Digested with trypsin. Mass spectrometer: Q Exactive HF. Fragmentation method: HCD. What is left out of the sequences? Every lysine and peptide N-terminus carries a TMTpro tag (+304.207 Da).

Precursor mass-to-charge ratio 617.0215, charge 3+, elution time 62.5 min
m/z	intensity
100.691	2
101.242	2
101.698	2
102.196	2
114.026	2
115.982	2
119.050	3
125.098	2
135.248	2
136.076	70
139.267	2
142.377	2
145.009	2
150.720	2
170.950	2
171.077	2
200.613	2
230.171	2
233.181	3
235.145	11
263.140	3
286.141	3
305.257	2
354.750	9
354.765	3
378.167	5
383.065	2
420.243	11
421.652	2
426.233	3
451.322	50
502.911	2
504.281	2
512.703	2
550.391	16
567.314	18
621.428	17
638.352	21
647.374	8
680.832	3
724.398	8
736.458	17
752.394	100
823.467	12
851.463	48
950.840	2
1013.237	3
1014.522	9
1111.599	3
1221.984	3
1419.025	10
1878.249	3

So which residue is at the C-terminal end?
Residue: lysine (K).

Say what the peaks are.
451.322 (y1), 550.391 (y2), 621.428 (y3), 736.458 (y4), 420.243 (b1), 567.314 (b2), 638.352 (b3), 752.394 (b4), 851.463 (b5), 1014.522 (b6), 724.398 (a4), 823.467 (a5), 235.145 (VY-28 internal), 263.140 (VY internal), 286.141 (VDA internal), 378.167 (YVD internal), 136.076 (imm. Y)

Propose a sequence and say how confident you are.
  DFANVYVDAVK: confident

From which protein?
Apolipoprotein A-I (Apoa1, Q00623), residues 36 to 46.

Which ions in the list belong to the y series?
y1, y2, y3 and y4.